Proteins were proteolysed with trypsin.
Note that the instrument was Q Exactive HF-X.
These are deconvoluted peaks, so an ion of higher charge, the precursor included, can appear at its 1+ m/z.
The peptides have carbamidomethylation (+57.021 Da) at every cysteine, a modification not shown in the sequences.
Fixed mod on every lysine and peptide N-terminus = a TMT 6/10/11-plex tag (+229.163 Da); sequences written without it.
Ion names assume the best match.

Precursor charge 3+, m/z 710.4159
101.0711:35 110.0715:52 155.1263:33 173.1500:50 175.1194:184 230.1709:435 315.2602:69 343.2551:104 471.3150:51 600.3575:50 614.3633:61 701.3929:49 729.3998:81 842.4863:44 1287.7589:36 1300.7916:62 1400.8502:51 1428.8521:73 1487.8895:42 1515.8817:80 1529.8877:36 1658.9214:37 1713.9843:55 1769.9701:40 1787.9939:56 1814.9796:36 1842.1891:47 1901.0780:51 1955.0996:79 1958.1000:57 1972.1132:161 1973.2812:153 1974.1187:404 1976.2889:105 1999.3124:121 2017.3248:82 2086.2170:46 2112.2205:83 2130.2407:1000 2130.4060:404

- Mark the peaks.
  175.1194 = y1+ +R, 614.3633 = y5+, 701.3929 = y6+ +S, 1287.7589 = y9+ +TKQ, 1400.8502 = y10+ +I, 1529.8877 = y11+ +E, 1658.9214 = y12+ +E, 343.2551 = b1+ +L, 471.3150 = b2+ +Q, 600.3575 = b3+ +E, 729.3998 = b4+ +E, 842.4863 = b5+ +I, 1300.7916 = b7+ +TK, 1428.8521 = b8+ +Q, 1515.8817 = b9+ +S, 1713.9843 = b11+ +PT, 1769.9701 = y13-NH3+, 315.2602 = a1+, 1487.8895 = a9+, 101.0711 = immonium Q, 230.1709 = intact tag

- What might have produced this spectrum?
  LQEEITKQSPTLQR, very high, 99%

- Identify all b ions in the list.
  b1, b2, b3, b4, b5, b7, b8, b9 and b11.

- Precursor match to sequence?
  Taking 710.4159 as the calculated m/z, the error equals +0.1 ppm.

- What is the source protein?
  Ubiquitin carboxyl-terminal hydrolase 14 (USP14, P54578), residues 294 to 307.